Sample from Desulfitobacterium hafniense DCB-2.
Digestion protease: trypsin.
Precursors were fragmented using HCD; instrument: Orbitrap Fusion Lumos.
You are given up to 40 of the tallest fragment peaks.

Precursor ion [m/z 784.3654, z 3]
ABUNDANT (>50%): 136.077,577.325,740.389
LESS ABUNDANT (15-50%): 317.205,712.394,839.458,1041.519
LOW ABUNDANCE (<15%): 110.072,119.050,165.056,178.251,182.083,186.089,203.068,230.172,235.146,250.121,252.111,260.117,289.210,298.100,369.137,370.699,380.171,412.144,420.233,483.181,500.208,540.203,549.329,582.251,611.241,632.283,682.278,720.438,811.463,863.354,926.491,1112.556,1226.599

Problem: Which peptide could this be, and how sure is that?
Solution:
#1 (tmt)-SPYYVSDANYVAC(cam)HNQAY [very high, 99%]

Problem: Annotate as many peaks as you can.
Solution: 182.083 -> y1, 632.283 -> y5, 863.354 -> y7, 317.205 -> b1, 577.325 -> b3, 740.389 -> b4, 839.458 -> b5, 926.491 -> b6, 1041.519 -> b7, 1112.556 -> b8, 1226.599 -> b9, 289.210 -> a1, 549.329 -> a3, 712.394 -> a4, 811.463 -> a5, 186.089 -> internal AN, 203.068 -> internal SD, 252.111 -> internal HN, 298.100 -> internal C(cam)H, 369.137 -> internal AC(cam)H, 380.171 -> internal HNQ, 412.144 -> internal C(cam)HN, 483.181 -> internal AC(cam)HN, 540.203 -> internal C(cam)HNQ, 110.072 -> immonium H, 136.077 -> immonium Y, 230.172 -> intact tag

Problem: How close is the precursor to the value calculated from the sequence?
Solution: Referenced to the computed m/z of 784.3582, the error is +9.2 ppm.